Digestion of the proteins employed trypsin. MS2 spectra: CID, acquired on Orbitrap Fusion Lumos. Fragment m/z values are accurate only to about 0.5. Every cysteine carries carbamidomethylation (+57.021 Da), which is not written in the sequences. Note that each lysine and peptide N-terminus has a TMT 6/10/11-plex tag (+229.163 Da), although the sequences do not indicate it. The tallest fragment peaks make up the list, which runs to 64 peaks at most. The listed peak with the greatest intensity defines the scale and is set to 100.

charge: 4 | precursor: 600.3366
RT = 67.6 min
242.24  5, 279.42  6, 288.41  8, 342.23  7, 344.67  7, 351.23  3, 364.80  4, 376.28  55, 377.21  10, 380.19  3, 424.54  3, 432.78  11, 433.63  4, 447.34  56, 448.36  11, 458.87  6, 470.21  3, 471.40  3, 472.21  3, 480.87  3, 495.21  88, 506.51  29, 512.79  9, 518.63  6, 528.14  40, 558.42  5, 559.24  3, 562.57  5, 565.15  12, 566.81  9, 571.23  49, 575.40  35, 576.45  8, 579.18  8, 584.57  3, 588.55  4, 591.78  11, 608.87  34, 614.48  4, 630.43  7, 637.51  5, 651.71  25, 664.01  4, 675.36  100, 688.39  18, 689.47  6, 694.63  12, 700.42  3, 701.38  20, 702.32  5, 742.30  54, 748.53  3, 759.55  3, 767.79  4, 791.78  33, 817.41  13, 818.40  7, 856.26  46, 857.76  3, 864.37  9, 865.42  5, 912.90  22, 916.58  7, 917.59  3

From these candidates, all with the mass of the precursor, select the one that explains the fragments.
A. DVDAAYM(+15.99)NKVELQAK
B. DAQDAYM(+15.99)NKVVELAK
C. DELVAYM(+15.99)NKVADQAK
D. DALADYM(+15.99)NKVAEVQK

A, which is DVDAAYM(+15.99)NKVELQAK. How many b and y ions match? 23 for A, 3 for B, 6 for C and 4 for D.

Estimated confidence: near certain, 99%
Peak labels:
376.28	y1
377.21	y1 isotope
432.78	b6++
447.34	y2
448.36	y2 isotope
506.51	b7++ or y9-H2O+++
566.81	y10+++
575.40	y3
576.45	y3 isotope
630.43	b4
637.51	y7++
688.39	y4
689.47	y4 isotope
694.63	y8++
701.38	b5
702.32	b5 isotope
742.30	b9++
791.78	b10++
817.41	y5
818.40	y5 isotope
856.26	b11++
864.37	b6
865.42	b6 isotope
912.90	b12++
916.58	y6
917.59	y6 isotope